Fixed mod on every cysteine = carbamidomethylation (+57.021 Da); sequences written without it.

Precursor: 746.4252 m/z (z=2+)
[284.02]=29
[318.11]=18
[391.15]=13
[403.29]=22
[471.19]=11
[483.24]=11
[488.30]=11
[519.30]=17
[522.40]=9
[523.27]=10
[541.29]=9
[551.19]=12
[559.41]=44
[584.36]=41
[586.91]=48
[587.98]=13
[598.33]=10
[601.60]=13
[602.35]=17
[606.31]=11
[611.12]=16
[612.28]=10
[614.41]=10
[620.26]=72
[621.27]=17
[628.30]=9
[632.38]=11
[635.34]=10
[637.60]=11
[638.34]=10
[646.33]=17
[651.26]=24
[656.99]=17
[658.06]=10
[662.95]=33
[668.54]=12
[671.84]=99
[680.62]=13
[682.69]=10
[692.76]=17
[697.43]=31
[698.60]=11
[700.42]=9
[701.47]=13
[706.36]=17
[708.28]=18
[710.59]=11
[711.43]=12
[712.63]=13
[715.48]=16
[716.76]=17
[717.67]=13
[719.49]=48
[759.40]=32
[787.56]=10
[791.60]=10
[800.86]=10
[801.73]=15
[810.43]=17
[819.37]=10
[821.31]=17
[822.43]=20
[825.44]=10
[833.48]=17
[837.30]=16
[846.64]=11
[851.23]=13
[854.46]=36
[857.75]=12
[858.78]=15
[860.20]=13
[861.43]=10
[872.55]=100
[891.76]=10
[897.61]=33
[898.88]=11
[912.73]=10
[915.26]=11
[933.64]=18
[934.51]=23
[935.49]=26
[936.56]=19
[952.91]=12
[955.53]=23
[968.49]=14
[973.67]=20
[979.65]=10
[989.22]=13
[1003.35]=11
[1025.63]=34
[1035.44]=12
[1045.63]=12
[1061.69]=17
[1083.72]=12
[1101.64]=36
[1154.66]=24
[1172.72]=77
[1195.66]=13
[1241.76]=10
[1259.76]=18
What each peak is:
b3	318.11
y4	391.15
a4	403.29
b5	488.30
y5	519.30
b6-H2O	541.29
b6	559.41
y6-H2O	602.35
y6	620.26
y6 isotope	621.27
b7-H2O	628.30
b7	646.33
b8	759.40
y8	846.64
b9-H2O	854.46
b9	872.55
y9	933.64
b10-H2O	955.53
b10	973.67
y11	1061.69
b11-H2O	1083.72
b11	1101.64
b12-H2O	1154.66
b12	1172.72
b13-H2O	1241.76
b13	1259.76
Peptide call: LFGLGASLLTQASTL (99%)
Modified residues: none
Molecular formula: C68H114N16O21
Precursor error: +0.9 ppm
Matched intensity: 36%
Cleavages seen: 11 of 14
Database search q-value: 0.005
Observed mass: 1490.836 Da
Specificity: one end was not made by the enzyme

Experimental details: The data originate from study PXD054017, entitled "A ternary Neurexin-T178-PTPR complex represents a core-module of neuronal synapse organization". Species listed for the study: Mus musculus and Rattus norvegicus. Recorded for this sample: material: brain membrane fraction; treatment: affinity purification with anti-NXPH1; method: Orbitrap Elite, CID top10. The proteins were cleaved with trypsin. Fragmentation: CID. Fragments were measured at unit resolution, so match them within 0.5 m/z.